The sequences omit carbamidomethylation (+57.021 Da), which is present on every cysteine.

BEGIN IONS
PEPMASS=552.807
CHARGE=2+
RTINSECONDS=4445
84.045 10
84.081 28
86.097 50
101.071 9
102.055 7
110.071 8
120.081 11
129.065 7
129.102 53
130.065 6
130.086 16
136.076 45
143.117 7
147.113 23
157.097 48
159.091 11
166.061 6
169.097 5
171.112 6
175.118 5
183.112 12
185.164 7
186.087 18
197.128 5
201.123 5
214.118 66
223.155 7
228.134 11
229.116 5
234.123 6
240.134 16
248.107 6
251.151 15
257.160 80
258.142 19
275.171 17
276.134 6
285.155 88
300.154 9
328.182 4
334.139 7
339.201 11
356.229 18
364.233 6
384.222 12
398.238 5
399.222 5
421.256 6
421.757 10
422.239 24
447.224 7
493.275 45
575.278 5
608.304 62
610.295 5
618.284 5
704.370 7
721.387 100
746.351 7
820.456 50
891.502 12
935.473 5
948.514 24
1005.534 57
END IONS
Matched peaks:
* 721.387 = y6
* 285.155 = b4
* 257.160 = y2-H2O
* 214.118 = b3
* 608.304 = y5
* 1005.534 = y10
* 129.102 = a2
* 86.097 = immonium L/I
* 820.456 = y7
* 157.097 = b2
* 493.275 = y4
* 84.081 = immonium K-NH3
* 948.514 = y9
* 422.239 = y3
* 147.113 = y1
* 258.142 = y2-NH3
* 356.229 = a5
* 186.087 = internal-GGA
* 275.171 = y2
* 130.086 = y1-NH3
* 384.222 = b5
* 120.081 = immonium F
* 228.134 = internal-GAV
* 84.045 = immonium Q-NH3
* 300.154 = internal-IDA
* 101.071 = immonium Q
* 143.117 = internal-AV-CO
* 334.139 = internal-DAF
* 447.224 = internal-IDAF
* 129.065 = internal-GA
* 276.134 = internal-FQ
* 171.112 = internal-AV
* 201.123 = internal-ID-CO
* 229.116 = internal-ID
* 399.222 = internal-AVID
Rank 1: VGGAVIDAFQK
Confidence: almost certain, 99%
Modifications: none | Elemental formula: C50H81N13O15 | Intensity explained: 80% | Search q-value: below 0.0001 | Protein match: DNA ligase (ligA, A0ABN3Z7M8) | Residues: 64-74 | Protein's organism: Bacillus atrophaeus

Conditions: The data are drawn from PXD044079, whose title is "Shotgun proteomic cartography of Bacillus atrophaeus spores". Species of origin: Bacillus atrophaeus ATCC 9372. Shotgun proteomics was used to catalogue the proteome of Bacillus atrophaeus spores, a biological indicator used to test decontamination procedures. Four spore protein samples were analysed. Sample details: strain: ATCC 9372; material: spores; extract: SDS-PAGE single band, trypsin digest. For digestion, trypsin was used. The peptides were measured on Q Exactive HF.